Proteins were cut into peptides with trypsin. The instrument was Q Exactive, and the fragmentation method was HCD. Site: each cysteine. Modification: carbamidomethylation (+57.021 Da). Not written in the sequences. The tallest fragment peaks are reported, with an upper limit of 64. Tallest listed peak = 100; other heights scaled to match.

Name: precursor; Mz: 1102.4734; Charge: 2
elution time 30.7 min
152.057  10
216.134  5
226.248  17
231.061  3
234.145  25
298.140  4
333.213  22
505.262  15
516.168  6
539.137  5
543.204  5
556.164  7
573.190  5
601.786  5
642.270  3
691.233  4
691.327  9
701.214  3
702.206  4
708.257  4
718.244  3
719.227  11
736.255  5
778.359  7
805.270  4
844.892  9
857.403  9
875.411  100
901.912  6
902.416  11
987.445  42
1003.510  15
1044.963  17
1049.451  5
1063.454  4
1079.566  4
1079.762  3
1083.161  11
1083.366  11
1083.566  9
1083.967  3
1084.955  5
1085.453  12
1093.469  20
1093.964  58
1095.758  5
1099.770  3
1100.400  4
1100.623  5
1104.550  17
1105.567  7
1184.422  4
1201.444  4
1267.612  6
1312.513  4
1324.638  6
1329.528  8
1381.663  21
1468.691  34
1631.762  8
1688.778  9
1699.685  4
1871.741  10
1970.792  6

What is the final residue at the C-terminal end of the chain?
K, that is, lysine.

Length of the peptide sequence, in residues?
Length: 22 residues.

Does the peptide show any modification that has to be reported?
No.

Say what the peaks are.
y2 +SK	234.145
y3 +V	333.213
y5 +GD	505.262
y7 +GE	691.327
y8 +S	778.359
y9 +P	875.411
y10 +K	1003.510
y11 +T	1104.550
y12 +Y	1267.612
y13 +G	1324.638
y14 +G	1381.663
y15 +S	1468.691
y16 +Y	1631.762
y17 +G	1688.778
y17(2+)	844.892
y18(2+) +N	901.912
y20(2+) +GN	987.445
y21(2+) +D	1044.963
b2 +DD	231.061
b5 +GNN	516.168
b6 +G	573.190
b7 +Y	736.255
b11	1100.400
b12 +T	1201.444
b13 +K	1329.528
b17	1699.685
b19 +GD	1871.741
b20 +V	1970.792
y2-H2O	216.134
y9-H2O	857.403
b6-NH3	556.164
b7-H2O	718.244
b7-NH3	719.227
b8-H2O	805.270
b11-NH3	1083.366
b12-NH3	1184.422
b13-NH3	1312.513
a7	708.257
precursor-H2O(2+)	1093.469
precursor-NH3(2+)	1093.964
PSGEGD internal	543.204
y18(2+) isotope	902.416

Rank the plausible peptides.
DDGNNGYSGGYTKPSGEGDVSK
Assignment confidence: 99%

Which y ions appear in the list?
y2, y3, y5, y7, y8, y9, y10, y11, y12, y13, y14, y15, y16, y17, y18, y20 and y21.

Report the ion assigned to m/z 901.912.
The peak at m/z 901.912 is the ion y18(2+), which here means the last 18 residues (NGYSGGYTKPSGEGDVSK), charge 2+.

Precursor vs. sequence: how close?
Compared with the calculated m/z (1102.4724), the error amounts to +1.0 ppm.

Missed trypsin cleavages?
None.